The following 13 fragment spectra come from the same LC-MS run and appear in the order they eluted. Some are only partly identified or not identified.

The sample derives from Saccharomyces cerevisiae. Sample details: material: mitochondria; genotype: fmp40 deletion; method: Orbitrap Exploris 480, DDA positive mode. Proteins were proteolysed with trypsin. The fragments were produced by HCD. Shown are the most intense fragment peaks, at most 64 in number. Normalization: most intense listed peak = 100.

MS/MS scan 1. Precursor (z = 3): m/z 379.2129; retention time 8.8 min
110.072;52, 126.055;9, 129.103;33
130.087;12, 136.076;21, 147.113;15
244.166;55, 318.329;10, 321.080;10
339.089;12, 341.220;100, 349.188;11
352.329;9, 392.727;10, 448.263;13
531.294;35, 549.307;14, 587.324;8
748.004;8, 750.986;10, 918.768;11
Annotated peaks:
- y3, 341.220
- y2, 244.166
- b5-H2O, 531.294
- y1-H2O, 129.103
- immonium Y, 136.076
- y1, 147.113
- b5, 549.307
- y1-NH3, 130.087
- b3, 349.188
- y5, 587.324
First choice: KGYVTM(ox)VPPK - firm
Protein match: Probable transcriptional regulatory protein HAH1 (YGR021W, P53212)

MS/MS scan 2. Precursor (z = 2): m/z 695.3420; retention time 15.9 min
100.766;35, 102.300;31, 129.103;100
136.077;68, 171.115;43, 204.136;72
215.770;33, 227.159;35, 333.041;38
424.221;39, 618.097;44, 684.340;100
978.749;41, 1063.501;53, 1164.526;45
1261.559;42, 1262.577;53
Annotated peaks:
- y1-H2O, 129.103
- y6, 684.340
- y2, 204.136
- immonium Y, 136.077
- y10, 1164.526
- y4, 424.221
First choice: KPTSEYPYGYGK - good
Protein match: Mitochondrial metal transporter 2 (MMT2, Q08970)

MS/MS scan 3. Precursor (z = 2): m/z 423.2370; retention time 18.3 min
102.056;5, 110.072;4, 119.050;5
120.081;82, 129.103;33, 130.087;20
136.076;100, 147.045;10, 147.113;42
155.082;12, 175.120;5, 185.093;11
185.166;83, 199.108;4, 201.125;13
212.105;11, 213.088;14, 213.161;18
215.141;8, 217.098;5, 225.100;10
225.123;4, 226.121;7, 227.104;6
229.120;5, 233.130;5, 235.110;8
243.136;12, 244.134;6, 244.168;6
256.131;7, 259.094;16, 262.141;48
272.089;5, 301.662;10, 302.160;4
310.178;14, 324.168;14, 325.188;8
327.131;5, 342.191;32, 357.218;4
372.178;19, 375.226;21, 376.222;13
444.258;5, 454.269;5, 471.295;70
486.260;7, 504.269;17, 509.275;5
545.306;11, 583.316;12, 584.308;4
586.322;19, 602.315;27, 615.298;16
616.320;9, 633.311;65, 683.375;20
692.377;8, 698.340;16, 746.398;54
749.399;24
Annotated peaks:
- a2, 185.166
- y5, 633.311
- y6, 746.398
- y2, 262.141
- y1, 147.113
- y1-H2O, 129.103
- y3, 375.226
- y1-NH3, 130.087
- internal-LEE, 372.178
- b2, 213.161
- y4, 504.269
- y5-H2O, 615.298
- y4-H2O, 486.260
- y2-H2O, 244.134
- immonium E, 102.056
- y3-H2O, 357.218
First choice: VLEEIDK - firm
Protein match: Heat shock protein 78, mitochondrial (HSP78, P33416)
Another precursor seems to contribute: PGFTAPTR (2+, m/z 423.73): b2 155.082, y1 175.120, y4 444.258, y5 545.306, y6 692.377, y7 749.399

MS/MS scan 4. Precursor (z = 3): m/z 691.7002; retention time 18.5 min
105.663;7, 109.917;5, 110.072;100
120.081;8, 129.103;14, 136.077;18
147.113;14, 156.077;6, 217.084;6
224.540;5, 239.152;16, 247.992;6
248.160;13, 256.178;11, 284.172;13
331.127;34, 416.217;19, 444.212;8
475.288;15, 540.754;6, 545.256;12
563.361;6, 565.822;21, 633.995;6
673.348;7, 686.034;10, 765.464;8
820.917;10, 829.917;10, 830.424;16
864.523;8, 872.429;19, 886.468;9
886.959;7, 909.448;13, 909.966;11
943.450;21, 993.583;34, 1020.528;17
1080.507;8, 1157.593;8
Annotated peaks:
- immonium H, 110.072
- b9, 993.583
- y9, 943.450
- b10(2+), 565.822
- b2-NH3, 239.152
- b16-H2O(2+)+i, 830.424
- y1-H2O, 129.103
- y1, 147.113
- y17(2+), 909.448
- y2, 284.172
- b2, 256.178
- b16-H2O(2+), 829.917
- b17-H2O(2+), 886.468
- b8, 864.523
- y10, 1080.507
- b7, 765.464
- b17-NH3(2+), 886.959
- internal-ES, 217.084
- y10(2+), 540.754
- b5, 563.361
First choice: VRPPITTVEHAGDESSLHK - good
Protein match: Peroxisomal acyl-coenzyme A thioester hydrolase 1 (TES1, P41903)

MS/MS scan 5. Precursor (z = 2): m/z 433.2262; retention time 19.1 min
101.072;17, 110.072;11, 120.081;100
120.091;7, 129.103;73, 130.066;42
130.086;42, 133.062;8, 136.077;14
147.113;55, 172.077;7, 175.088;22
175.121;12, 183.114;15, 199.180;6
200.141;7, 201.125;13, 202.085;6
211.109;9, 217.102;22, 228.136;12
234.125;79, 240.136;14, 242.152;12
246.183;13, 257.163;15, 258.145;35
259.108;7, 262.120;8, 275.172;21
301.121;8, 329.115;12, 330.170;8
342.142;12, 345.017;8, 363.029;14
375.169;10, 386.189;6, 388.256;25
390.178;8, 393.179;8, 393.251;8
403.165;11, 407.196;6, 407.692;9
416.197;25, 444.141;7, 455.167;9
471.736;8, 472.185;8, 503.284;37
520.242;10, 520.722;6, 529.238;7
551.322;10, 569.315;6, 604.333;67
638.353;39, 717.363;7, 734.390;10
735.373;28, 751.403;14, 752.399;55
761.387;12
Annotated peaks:
- immonium F, 120.081
- a2, 234.125
- y1-H2O, 129.103
- y5, 604.333
- y1, 147.113
- y1-NH3, 130.086
- y4, 503.284
- y2-NH3, 258.145
- y3, 388.256
- y2, 275.172
- immonium Q, 101.072
- y2-H2O, 257.163
- y6, 751.403
- b2, 262.120
- internal-TDI, 330.170
First choice: NFTDIQK - firm
Protein match: 2-methoxy-6-polyprenyl-1,4-benzoquinol methylase, mitochondrial (COQ5, P49017)

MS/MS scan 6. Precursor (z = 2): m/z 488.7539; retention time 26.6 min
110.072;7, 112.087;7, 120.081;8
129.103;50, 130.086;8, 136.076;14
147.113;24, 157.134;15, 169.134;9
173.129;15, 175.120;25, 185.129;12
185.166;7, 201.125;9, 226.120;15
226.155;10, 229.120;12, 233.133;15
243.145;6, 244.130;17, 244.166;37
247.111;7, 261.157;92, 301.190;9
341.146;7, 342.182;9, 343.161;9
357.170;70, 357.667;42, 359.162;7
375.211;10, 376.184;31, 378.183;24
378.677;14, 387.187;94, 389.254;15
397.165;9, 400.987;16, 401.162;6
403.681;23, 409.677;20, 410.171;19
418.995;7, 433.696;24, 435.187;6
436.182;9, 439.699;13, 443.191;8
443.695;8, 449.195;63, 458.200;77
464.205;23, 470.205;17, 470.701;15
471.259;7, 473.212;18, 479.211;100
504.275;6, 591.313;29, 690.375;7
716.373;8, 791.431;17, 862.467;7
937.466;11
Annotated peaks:
- y1-H2O, 129.103
- y2, 244.166
- y1, 147.113
- a2, 233.133
- y3, 375.211
- y2-H2O, 226.155
- y1-NH3, 130.086
- y6, 716.373
- y4-NH3, 471.259
First choice: M(ox)LNNIMPK - good; alternatively MLNNIM(ox)PK - speculative
The doubt is over which residue is modified.
Protein match: Small ribosomal subunit protein uS3m (VAR1, P02381)

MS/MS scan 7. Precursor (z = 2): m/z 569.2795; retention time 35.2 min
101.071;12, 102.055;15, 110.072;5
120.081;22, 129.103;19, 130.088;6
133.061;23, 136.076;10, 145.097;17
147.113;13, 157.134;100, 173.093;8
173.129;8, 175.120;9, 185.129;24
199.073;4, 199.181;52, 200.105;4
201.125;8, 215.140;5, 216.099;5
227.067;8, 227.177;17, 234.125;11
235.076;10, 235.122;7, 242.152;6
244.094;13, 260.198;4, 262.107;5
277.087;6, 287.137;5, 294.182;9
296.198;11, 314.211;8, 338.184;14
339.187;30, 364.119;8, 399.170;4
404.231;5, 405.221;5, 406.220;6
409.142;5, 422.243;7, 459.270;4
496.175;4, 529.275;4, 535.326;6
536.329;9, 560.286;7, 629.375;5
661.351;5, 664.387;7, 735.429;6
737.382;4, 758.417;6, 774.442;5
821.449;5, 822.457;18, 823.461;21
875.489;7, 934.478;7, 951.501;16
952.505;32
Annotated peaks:
- a2, 199.181
- y1, 133.061
- b2, 227.177
- immonium E, 102.055
- y2-H2O, 244.094
- immonium Q, 101.071
- b3-H2O, 296.198
- b3, 314.211
- y3, 409.142
- y2, 262.107
- y4, 496.175
First choice: LISLSQSM(ox)EN - firm
Protein match: Protein ATP11, mitochondrial (ATP11, P32453)

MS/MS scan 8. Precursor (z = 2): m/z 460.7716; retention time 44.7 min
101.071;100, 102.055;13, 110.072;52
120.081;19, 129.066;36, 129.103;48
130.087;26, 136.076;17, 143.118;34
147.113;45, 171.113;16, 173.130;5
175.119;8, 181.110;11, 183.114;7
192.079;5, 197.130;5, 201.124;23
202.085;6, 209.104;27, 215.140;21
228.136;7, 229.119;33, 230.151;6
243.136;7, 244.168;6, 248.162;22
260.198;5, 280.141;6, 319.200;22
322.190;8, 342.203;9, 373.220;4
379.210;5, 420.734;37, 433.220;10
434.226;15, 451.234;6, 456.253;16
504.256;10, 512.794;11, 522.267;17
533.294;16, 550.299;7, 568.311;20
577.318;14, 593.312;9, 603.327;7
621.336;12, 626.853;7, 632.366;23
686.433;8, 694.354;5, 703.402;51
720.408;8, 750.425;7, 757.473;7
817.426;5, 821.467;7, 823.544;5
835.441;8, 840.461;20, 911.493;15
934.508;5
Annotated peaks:
- y1-H2O, 129.103
- y1, 147.113
- a2, 143.118
- y1-NH3, 130.087
- b2, 171.113
- y6-CH4SO, 686.433
- y7, 821.467
- y6, 750.425
- y2, 260.198
First choice: VAMM(ox)LVLK - tentative; alternatively VAM(ox)MLVLK - tentative
The doubt is over which residue is modified.
Protein match: Probable alcohol acetyltransferase (IMO32, P53219)
Another precursor seems to contribute: GAVELAHAVVDATK (3+, m/z 460.92): b2 129.066, b3 228.136, y2 248.162, y3 319.200, y4 434.226, y5 533.294, y6 632.366, y7 703.402, y8 840.461, y9 911.493

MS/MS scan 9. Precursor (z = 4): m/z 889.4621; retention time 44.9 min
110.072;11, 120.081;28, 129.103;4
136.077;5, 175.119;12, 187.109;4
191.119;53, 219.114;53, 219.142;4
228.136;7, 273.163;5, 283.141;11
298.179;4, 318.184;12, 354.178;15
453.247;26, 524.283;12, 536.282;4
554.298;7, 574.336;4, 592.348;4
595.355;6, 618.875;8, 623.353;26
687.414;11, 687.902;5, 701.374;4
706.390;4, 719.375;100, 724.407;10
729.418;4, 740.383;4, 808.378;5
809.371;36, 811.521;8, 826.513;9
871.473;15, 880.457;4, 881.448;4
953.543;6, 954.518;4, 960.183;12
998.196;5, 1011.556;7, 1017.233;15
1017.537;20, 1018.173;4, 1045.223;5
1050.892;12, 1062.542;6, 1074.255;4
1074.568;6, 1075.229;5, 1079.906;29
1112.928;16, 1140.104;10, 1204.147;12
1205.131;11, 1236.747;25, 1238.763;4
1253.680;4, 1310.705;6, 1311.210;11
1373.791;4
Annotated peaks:
- b2, 219.114
- a2, 191.119
- y29(3+), 1079.906
- immonium F, 120.081
- y11, 1236.747
- y30(3+), 1112.928
- y28(3+), 1050.892
- y20(2+), 1204.147
- b3, 318.184
- y1, 175.119
- y12(2+), 687.414
- y22(2+)+i, 1311.210
- immonium H, 110.072
- y19(2+), 1140.104
- y7, 811.521
- y11(2+), 618.875
- y16(2+), 953.543
- y22(2+), 1310.705
- y26(3+), 998.196
- immonium Y, 136.077
- y12, 1373.791
- y21(2+), 1253.680
First choice: AFVSTGDGTVNVKEEDYLQQHPEAKPVIVIDR - good
Protein match: Mitochondrial escape protein 2 (YME2, P32843)

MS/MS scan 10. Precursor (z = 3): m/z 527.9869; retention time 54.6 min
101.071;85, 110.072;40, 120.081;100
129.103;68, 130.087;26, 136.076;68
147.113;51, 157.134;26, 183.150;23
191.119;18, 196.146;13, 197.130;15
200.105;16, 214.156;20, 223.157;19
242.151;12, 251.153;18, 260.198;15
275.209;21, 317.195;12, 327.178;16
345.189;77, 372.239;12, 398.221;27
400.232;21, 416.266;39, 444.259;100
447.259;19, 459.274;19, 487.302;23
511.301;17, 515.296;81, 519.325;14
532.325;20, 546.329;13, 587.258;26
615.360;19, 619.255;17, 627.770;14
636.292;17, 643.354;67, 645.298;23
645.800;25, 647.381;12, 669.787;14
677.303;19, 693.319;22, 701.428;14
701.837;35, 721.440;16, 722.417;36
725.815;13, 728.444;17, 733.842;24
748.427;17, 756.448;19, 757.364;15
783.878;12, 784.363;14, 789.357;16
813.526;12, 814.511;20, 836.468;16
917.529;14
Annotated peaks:
- immonium F, 120.081
- y1-H2O, 129.103
- y1, 147.113
- immonium H, 110.072
- b3, 398.221
- y1-NH3, 130.087
- y2, 275.209
- y4, 447.259
- y7, 748.427
- b4, 511.301
- b6, 721.440
- y5, 546.329
- y6, 647.381
First choice: FIHIPLLTTVGDKK - firm
Protein match: Glutamate--tRNA ligase, mitochondrial (MSE1, P48525)

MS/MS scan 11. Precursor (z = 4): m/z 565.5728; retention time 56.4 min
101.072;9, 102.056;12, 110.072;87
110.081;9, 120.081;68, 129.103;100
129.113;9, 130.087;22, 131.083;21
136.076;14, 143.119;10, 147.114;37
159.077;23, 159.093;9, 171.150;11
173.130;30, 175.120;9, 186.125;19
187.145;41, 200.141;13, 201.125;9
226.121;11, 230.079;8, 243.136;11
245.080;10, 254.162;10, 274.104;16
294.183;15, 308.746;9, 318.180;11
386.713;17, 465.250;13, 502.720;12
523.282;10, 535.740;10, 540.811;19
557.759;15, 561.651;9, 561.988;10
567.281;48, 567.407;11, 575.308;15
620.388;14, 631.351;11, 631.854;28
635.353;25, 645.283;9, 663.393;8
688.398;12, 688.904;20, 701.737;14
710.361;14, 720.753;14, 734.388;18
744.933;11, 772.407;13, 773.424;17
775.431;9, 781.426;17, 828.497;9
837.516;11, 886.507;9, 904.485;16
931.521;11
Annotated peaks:
- y1-H2O, 129.103
- immonium H, 110.072
- immonium F, 120.081
- y1, 147.114
- y6, 635.353
- b2, 159.077
- y1-NH3, 130.087
- y2(2+), 131.083
- y7(2+), 386.713
- b3, 274.104
- y7, 772.407
- y4, 465.250
- immonium E, 102.056
- b12(2+), 631.351
- y3, 318.180
- immonium R, 129.113
First choice: TGDEGKPRPPIIILHGLFGNK - good
Protein match: Probable alcohol acetyltransferase (IMO32, P53219)

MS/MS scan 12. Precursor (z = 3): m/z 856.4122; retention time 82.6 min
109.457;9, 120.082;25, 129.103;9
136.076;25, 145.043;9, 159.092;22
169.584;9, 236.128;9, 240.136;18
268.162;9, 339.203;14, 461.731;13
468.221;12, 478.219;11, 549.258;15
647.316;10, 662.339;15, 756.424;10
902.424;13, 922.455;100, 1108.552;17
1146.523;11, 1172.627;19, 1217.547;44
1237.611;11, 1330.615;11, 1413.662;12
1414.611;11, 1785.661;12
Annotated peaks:
- y8, 922.455
- b10, 1217.547
- immonium Y, 136.076
- immonium W, 159.092
- y10, 1108.552
- y5, 549.258
- y6, 662.339
- b7, 902.424
- y8(2+), 461.731
- b20(2+), 1146.523
- y4, 478.219
- y11, 1237.611
- b11, 1330.615
- y1-H2O, 129.103
First choice: KSIEEWEEDAIESVPYLASDEK - good
Protein match: Mitochondrial pyrimidine nucleotide transporter RIM2 (RIM2, P38127)

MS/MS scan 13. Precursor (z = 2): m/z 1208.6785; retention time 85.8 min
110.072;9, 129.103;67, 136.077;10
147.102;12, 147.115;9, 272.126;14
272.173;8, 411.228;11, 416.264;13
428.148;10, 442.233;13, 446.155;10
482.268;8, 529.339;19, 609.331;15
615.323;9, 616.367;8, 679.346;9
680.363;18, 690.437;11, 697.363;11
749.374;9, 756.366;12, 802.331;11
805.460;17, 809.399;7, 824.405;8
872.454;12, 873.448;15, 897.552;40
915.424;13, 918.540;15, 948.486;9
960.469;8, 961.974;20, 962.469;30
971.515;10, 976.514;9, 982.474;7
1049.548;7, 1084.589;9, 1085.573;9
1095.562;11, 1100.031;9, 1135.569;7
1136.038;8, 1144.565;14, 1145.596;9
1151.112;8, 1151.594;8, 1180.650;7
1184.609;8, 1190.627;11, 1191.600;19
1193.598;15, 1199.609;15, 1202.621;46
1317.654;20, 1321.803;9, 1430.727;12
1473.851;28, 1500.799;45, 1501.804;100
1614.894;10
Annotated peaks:
- b15-H2O, 1501.804
- y1-H2O, 129.103
- y9, 897.552
- y5, 529.339
- b12-NH3, 1191.600
- b7, 680.363
- b6, 609.331
- internal-AEA, 272.126
- b12-H2O, 1190.627
- internal-PLAE, 411.228
- y13, 1321.803
- y1, 147.115
- y6, 616.367
- b8, 809.399
First choice: (ac)-SAPTPLAEASQIPTIPALSPLTAK - good
Protein match: Mitochondrial import receptor subunit TOM40 (TOM40, P23644)